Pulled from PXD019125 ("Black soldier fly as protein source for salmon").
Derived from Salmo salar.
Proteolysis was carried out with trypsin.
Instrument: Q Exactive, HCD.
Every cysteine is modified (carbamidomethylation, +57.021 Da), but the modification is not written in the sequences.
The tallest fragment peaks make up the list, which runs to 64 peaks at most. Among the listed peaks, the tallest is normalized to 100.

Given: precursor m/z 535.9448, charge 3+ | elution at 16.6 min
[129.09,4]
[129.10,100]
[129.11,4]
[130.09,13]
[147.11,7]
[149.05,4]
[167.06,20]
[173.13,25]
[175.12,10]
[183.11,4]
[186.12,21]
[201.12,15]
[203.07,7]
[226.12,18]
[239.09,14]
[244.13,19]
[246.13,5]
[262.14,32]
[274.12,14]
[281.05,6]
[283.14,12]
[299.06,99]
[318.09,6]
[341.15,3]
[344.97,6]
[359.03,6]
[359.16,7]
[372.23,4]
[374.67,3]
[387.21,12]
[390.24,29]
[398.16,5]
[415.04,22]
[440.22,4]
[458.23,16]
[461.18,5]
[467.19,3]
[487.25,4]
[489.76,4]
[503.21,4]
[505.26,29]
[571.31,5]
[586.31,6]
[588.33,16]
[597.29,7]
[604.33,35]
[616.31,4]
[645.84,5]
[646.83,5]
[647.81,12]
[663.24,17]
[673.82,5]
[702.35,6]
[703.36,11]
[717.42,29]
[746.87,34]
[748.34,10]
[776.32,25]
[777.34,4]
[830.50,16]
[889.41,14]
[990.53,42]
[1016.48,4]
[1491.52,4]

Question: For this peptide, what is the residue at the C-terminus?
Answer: Lysine, i.e. K.

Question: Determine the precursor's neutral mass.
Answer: That works out to 1604.813 Da: (m/z − 1.00728) × 3.

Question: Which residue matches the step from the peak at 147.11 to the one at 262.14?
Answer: Peak-to-peak difference 115.03; matches aspartate (D), residue mass 115.03.

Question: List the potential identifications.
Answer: ISDDGKCIIVDKDK, probability 99%

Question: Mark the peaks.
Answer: y1-18 = 129.10 | y1-17 = 130.09 | y1 = 147.11 | a2 = 173.13 | b2-18 = 183.11 | int(GK) = 186.12 | b2 = 201.12 | int(SD) = 203.07 | y2-18 = 244.13 | int(CI-28) = 246.13 | y2 = 262.14 | int(CI) = 274.12 | int(SDD) = 318.09 | int(DKD) = 359.16 | y3-18 = 372.23 | int(CII) = 387.21 | y3 = 390.24 | int(VDKD) = 458.23 | int(DGKC) = 461.18 | y4-18 = 487.25 | y4 = 505.26 | y5-18 = 586.31 | y10(2+) = 588.33 | y5 = 604.33 | y11(2+) = 645.84 | y12(2+) = 703.36 | y6 = 717.42 | y13(2+) = 746.87 | b7 = 776.32 | y7 = 830.50 | b8 = 889.41 | y8 = 990.53

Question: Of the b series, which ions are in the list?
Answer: b2, b7 and b8.

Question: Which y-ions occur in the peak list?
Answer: y1, y2, y3, y4, y5, y6, y7, y8, y10, y11, y12 and y13.

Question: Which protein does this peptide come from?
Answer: Cofilin-2 (COF2, B9ELX6), residues 38 to 51.

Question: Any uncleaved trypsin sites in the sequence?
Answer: 2 skipped, after K6 and K12.